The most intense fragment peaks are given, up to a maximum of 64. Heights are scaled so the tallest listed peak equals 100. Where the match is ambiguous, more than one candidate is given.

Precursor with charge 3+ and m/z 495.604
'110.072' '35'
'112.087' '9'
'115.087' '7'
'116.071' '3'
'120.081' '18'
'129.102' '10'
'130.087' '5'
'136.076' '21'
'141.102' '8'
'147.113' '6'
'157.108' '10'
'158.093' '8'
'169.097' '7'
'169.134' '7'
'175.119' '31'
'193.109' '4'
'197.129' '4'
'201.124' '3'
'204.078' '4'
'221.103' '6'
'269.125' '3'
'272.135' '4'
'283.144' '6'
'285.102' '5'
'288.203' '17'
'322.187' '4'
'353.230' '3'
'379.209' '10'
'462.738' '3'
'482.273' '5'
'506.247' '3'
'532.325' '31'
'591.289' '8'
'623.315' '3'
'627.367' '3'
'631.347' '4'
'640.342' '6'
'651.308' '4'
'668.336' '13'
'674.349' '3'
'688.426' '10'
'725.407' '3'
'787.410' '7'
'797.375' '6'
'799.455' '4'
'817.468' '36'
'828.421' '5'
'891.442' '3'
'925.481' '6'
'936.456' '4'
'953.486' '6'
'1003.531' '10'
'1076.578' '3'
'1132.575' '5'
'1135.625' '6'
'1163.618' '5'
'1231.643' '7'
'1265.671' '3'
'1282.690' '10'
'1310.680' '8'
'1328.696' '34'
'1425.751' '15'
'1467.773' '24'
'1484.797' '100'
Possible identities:
1. RPVEGEERPLFR (0.99)
Chemical formula: C65H105N21O19
Bonds covered: 9 of 11
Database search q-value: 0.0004
From protein: Guanylate cyclase (LOC118267003, A0A2H1WKG2)
Position in protein: 1090-1101
Observed mass: 1483.790 Da
Labelled peaks:
'110.072' '35' = ?
'112.087' '9' = immonium R-NH3
'115.087' '7' = ?
'116.071' '3' = ?
'120.081' '18' = immonium F
'129.102' '10' = ?
'130.087' '5' = ?
'136.076' '21' = ?
'141.102' '8' = ?
'147.113' '6' = ?
'157.108' '10' = y1-H2O
'158.093' '8' = y1-NH3
'169.097' '7' = ?
'169.134' '7' = ?
'175.119' '31' = y1
'193.109' '4' = ?
'197.129' '4' = ?
'201.124' '3' = ?
'204.078' '4' = ?
'221.103' '6' = ?
'269.125' '3' = ?
'272.135' '4' = ?
'283.144' '6' = ?
'285.102' '5' = ?
'288.203' '17' = ?
'322.187' '4' = y2
'353.230' '3' = b3
'379.209' '10' = ?
'462.738' '3' = ?
'482.273' '5' = b4
'506.247' '3' = ?
'532.325' '31' = y4
'591.289' '8' = ?
'623.315' '3' = ?
'627.367' '3' = ?
'631.347' '4' = ?
'640.342' '6' = a6
'651.308' '4' = b6-NH3
'668.336' '13' = b6
'674.349' '3' = ?
'688.426' '10' = y5
'725.407' '3' = ?
'787.410' '7' = ?
'797.375' '6' = b7
'799.455' '4' = y6-H2O
'817.468' '36' = y6
'828.421' '5' = ?
'891.442' '3' = ?
'925.481' '6' = a8
'936.456' '4' = b8-NH3
'953.486' '6' = b8
'1003.531' '10' = y8
'1076.578' '3' = ?
'1132.575' '5' = y9
'1135.625' '6' = a10
'1163.618' '5' = b10
'1231.643' '7' = y10
'1265.671' '3' = ?
'1282.690' '10' = a11
'1310.680' '8' = b11
'1328.696' '34' = y11
'1425.751' '15' = ?
'1467.773' '24' = ?
'1484.797' '100' = p

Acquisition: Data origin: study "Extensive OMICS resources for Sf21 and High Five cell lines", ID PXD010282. The study covers Spodoptera frugiperda and Trichoplusia ni. Digest: trypsin. Multiply charged fragments may be listed at their singly charged m/z, since the data were charge-deconvoluted.